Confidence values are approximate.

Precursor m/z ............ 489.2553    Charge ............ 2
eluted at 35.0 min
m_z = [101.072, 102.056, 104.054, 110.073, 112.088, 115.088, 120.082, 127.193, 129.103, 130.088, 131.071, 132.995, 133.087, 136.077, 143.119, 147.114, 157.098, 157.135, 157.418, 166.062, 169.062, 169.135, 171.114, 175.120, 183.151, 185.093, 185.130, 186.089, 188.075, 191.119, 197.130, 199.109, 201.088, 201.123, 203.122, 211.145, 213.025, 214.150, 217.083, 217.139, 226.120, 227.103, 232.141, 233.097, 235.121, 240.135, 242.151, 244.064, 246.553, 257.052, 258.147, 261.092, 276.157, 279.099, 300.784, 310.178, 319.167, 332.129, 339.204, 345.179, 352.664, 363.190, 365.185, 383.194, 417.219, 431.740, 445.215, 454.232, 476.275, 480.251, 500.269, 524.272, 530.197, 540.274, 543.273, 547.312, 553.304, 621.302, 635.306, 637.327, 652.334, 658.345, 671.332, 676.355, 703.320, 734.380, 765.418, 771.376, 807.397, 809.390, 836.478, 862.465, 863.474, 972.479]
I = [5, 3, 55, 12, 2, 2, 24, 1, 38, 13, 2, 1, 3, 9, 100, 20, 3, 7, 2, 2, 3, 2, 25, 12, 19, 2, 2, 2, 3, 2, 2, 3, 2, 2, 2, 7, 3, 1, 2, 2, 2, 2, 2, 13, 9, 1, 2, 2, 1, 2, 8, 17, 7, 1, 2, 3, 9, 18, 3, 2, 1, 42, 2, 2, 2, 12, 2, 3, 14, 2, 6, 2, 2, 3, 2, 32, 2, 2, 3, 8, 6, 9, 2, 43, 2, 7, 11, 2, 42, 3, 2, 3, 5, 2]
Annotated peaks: 102.06: immonium E; 104.05: immonium M; 129.10: y1-H2O; 130.09: y1-NH3; 143.12: a2; 147.11: y1; 157.14: internal AI-CO; 171.11: b2; 185.13: internal AI; 201.09: internal EA; 201.12: internal IS; 217.08: internal SE; 233.10: internal ME-CO; 258.15: y2-H2O; 261.09: internal ME; 276.16: y2; 332.13: internal MEA; 345.18: y3-H2O; 363.19: y3; 445.22: internal LMEA; 476.28: y4; 480.25: precursor-H2O^2; 547.31: y5; 658.35: y6-H2O; 676.36: y6; 807.40: y7
Possible sequences: {"GLMEAISEK": "99%"}
Modifications: none; Intensity explained: 66%; Protein match: Grainyhead-like protein 2 homolog (GRHL2, Q6ISB3); Neutral mass: 976.496 Da; Order not fixed by the main ion series: G1-L2

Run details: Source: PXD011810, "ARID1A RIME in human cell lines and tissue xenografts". Species sampled: Homo sapiens. The study identifies chromatin-bound proteins interacting with ARID1A, BRG1 and estrogen receptor alpha in MCF7 breast cancer cells, and with estrogen receptor alpha in ER-positive patient-derived xenografts, using RIME (rapid immunoprecipitation mass spectrometry of endogenous proteins). IgG pull-downs serve as controls, and xenograft samples were quantified by TMT-multiplexed qPLEX-RIME. Recorded for this sample: treatment: BRG1 immunoprecipitation; extract: chromatin-bound proteins (RIME); method: Q Exactive HF, data-dependent MS2, label-free. Peptides were produced with trypsin as the protease. Fragment ions were generated by HCD.